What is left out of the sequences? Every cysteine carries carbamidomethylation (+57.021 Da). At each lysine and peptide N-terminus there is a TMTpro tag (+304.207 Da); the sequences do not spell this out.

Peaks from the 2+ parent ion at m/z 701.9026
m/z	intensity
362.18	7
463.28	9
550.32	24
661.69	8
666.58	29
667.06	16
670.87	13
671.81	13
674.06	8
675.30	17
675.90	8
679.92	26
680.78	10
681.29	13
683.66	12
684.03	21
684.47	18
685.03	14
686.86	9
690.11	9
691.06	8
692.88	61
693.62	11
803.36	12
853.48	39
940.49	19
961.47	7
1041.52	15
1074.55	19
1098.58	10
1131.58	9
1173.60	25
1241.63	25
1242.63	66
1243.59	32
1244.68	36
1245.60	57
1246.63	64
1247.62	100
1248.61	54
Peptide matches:
  GTSPGVGTLGPR [very strong]
PTMs: only the fixed ones; Formula: C54[13C]7H104N16[15N]2O19; Monoisotopic mass: 1401.7901 Da; Error: +0.4 ppm; Share of listed intensity explained: 25%; Backbone bonds with an ion: 7 of 11; Residues the ladder does not order: P4-V6, G7-T8, P11-R12
Explained peaks:
| m/z | ion |
|---|---|
| 362.18 | b1+ |
| 463.28 | b2+ |
| 550.32 | b3+ |
| 681.29 | y7-H2O+ |
| 692.88 | prec-H2O++ |
| 803.36 | b6+ |
| 853.48 | y9+ |
| 940.49 | y10+ |
| 961.47 | b8+ |
| 1041.52 | y11+ |
| 1074.55 | b9+ |
| 1131.58 | b10+ |

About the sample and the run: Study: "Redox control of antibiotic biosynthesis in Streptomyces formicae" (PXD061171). Organism(s): Streptomyces formicae. Recorded for this sample: material: whole-cell biomass; medium: SFM agar; time: 5 days growth. Proteins were digested with trypsin. Fragmentation: CID; instrument: Orbitrap Eclipse. MS2 resolution: low (0.5 m/z tolerance).